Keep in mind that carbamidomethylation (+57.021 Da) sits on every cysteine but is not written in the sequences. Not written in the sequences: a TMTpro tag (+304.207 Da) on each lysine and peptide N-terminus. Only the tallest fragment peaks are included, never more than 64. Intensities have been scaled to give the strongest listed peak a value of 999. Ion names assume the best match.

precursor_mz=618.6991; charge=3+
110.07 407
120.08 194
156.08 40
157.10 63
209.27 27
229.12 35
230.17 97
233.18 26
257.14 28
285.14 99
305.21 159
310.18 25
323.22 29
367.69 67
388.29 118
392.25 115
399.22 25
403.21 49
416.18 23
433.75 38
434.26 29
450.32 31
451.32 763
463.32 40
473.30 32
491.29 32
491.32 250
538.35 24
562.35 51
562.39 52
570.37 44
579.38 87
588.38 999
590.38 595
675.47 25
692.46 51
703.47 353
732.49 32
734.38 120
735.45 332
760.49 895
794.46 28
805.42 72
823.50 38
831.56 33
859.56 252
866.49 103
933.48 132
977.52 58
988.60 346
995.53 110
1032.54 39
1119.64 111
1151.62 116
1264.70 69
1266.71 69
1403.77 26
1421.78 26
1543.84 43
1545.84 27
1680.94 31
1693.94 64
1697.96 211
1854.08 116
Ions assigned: y(1) 451.32; y(2) 588.38; y(3) 735.45; y(4) 866.49; y(4)^2 433.75; y(5) 995.53; y(7) 1151.62; y(8) 1264.70; b(1) 392.25; b(2) 491.32; b(3) 590.38; b(4) 703.47; b(5) 760.49; b(6) 859.56; b(7) 988.60; b(8) 1119.64; b(9) 1266.71; b(10) 1403.77; y(2)-H2O 570.37; y(5)-H2O 977.52; b(2)-H2O 473.30; a(2) 463.32; a(3) 562.39; a(4) 675.47; a(5) 732.49; a(6) 831.56; precursor 1854.08; GV internal 157.10; VE internal 229.12; FH-CO internal 257.14; FH internal 285.14; IGVE internal 399.22; MFH internal 416.18; immonium H 110.07; immonium F 120.08; intact tag 305.21
Interpretation: SVVIGVEMFHK (0.99)
Precursor error: +1.3 ppm; Explained intensity: 81%; Cleavages seen: 10 of 10; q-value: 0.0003; Protein: Elongation factor Tu (TUFM, A0A9F2NV72); Organism: Python bivittatus; Measured neutral mass: 1853.075 Da; Stretches of unproven order: none

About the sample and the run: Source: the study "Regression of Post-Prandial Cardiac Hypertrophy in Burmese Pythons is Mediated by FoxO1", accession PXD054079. Taxonomy: Python bivittatus. Sample conditions: material: heart ventricle tissue; mixed: pooled feeding timepoints (TMT multiplex). The proteins underwent trypsin digestion. Note that the instrument was Q Exactive HF-X. Processing: isotope clusters collapsed and converted to charge 1; other peaks left as measured.